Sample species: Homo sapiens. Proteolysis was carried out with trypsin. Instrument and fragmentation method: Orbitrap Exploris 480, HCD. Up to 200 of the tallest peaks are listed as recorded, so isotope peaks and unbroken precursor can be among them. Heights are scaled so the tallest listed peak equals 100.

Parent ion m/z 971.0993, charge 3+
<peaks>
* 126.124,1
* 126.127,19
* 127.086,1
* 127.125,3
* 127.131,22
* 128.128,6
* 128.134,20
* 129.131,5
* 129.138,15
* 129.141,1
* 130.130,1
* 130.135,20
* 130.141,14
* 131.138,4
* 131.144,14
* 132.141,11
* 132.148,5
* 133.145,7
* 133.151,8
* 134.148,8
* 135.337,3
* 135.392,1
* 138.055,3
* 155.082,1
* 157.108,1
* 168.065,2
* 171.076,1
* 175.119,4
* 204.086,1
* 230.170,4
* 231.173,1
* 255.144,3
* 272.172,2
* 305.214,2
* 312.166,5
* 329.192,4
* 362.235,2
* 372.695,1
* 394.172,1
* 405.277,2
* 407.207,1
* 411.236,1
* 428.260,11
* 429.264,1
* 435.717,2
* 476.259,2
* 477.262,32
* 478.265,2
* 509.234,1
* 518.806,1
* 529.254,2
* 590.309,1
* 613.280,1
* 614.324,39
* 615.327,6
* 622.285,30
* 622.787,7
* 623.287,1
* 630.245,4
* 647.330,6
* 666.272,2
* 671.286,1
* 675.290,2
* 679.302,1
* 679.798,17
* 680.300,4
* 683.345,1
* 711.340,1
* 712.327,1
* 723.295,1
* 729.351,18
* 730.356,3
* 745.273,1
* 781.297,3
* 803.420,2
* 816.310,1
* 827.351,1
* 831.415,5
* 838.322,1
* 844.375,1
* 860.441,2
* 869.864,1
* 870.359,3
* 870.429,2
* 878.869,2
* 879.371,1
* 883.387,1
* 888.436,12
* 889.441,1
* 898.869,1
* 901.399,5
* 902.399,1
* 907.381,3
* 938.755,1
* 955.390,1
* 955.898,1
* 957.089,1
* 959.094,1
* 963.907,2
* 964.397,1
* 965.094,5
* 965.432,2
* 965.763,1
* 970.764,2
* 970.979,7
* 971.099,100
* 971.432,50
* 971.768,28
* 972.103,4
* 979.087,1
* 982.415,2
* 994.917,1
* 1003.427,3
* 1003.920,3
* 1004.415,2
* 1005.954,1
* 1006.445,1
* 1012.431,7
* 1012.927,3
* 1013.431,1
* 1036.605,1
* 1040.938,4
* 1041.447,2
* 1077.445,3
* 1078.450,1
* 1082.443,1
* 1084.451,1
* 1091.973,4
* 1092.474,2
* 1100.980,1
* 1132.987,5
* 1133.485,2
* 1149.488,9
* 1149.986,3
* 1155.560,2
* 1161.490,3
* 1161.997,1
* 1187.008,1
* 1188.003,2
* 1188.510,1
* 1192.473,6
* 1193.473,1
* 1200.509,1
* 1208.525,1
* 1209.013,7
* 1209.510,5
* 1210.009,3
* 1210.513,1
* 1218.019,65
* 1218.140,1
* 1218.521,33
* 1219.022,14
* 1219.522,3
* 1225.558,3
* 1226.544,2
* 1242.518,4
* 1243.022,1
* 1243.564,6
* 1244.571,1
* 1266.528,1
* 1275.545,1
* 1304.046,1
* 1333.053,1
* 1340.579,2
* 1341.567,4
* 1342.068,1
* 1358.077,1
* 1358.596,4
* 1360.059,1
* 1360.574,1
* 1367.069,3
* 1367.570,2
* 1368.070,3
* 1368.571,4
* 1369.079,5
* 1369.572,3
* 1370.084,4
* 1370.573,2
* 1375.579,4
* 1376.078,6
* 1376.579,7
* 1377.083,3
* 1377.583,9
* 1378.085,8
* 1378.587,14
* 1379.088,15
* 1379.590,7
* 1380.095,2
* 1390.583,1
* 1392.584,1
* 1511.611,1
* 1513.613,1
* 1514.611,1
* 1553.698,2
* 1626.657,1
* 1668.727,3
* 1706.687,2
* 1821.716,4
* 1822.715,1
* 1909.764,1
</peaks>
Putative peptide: [+304.2071]-GDP[+15.9949]GPSGPP[+15.9949]GP[+15.9949]P[+15.9949]GDDGERGDDGEVGPR
Estimated confidence: 75%
Lower-ranked matches: none of these, 25%
Fragment matches:
- 175.12: y1
- 272.17: y2
- 329.19: y3
- 428.26: y4
- 614.32: y6
- 729.35: y7
- 844.38: y8
- 901.40: y9
- 529.25: y10(2+)
- 1243.56: y12
- 622.29: y12(2+)
- 1358.60: y13
- 679.80: y13(2+)
- 878.87: y17(2+)
- 907.38: y18(2+)
- 963.91: y19(2+)
- 1012.43: y20(2+)
- 1040.94: y21(2+)
- 1084.45: y22(2+)
- 1132.99: y23(2+)
- 1161.49: y24(2+)
- 1218.02: y25(2+)
- 362.24: b1
- 477.26: b2
- 590.31: b3
- 647.33: b4
- 831.42: b6
- 888.44: b7
- 1155.56: b10
- 1553.70: b14
- 1668.73: b15
- 1005.95: b18(2+)
- 1091.97: b20(2+)
- 1149.49: b21(2+)
- 1242.52: b23(2+)
- 157.11: y1-H2O
- 255.14: y2-NH3
- 312.17: y3-NH3
- 411.24: y4-NH3
- 711.34: y7-H2O
- 712.33: y7-NH3
- 827.35: y8-NH3
- 883.39: y9-H2O
- 1225.56: y12-H2O
- 1226.54: y12-NH3
- 613.28: y12-H2O(2+)
- 1340.58: y13-H2O
- 1341.57: y13-NH3
- 671.29: y13-NH3(2+)
- 1513.61: y15-NH3
- 1626.66: y16-NH3
- 869.86: y17-H2O(2+)
- 870.36: y17-NH3(2+)
- 898.87: y18-NH3(2+)
- 1909.76: y19-NH3
- 955.39: y19-NH3(2+)
- 1003.43: y20-H2O(2+)
- 1209.01: y25-H2O(2+)
- 1266.53: y26-H2O(2+)
- 870.43: b7-H2O
- 803.42: a6
- 860.44: a7
- 965.09: prec-H2O(3+)
- 971.10: prec(3+)
- 127.09: internal-GP-CO
- 155.08: internal-GP
- 171.08: internal-P[+15.9949]G
- 509.23: internal-P[+15.9949]GPSGP
- 305.21: intact tag
- 126.12: reporter
- 126.13: reporter
- 127.13: reporter
- 127.13: reporter
- 128.13: reporter
- 128.13: reporter
- 129.13: reporter
- 129.14: reporter
- 129.14: reporter
- 130.13: reporter
- 130.14: reporter
- 130.14: reporter
- 131.14: reporter
- 131.14: reporter
- 132.14: reporter
- 132.15: reporter
- 133.15: reporter
- 133.15: reporter
- 134.15: reporter
- 429.26: y4 13C
- 478.27: b2 13C
- 615.33: y6 13C
- 622.79: y12(2+) 13C
- 623.29: y12(2+) 13C2
- 680.30: y13(2+) 13C
- 730.36: y7 13C
- 879.37: y17(2+) 13C
- 889.44: b7 13C
- 902.40: y9 13C
- 955.90: y19-NH3(2+) 13C
- 965.43: prec-H2O(3+) 13C
- 965.76: prec-H2O(3+) 13C2
- 971.43: prec(3+) 13C
- 971.77: prec(3+) 13C2
- 972.10: prec(3+) 13C3
- 1003.92: y20-H2O(2+) 13C
- 1004.42: y20-H2O(2+) 13C2
- 1012.93: y20(2+) 13C
- 1013.43: y20(2+) 13C2
- 1041.45: y21(2+) 13C
- 1092.47: b20(2+) 13C
- 1133.49: y23(2+) 13C
- 1149.99: b21(2+) 13C
- 1162.00: y24(2+) 13C
- 1209.51: y25-H2O(2+) 13C
- 1210.01: y25-H2O(2+) 13C2
- 1210.51: y25-H2O(2+) 13C3
- 1218.52: y25(2+) 13C
- 1219.02: y25(2+) 13C2
- 1219.52: y25(2+) 13C3
- 1243.02: b23(2+) 13C
- 1244.57: y12 13C
- 1514.61: y15-NH3 13C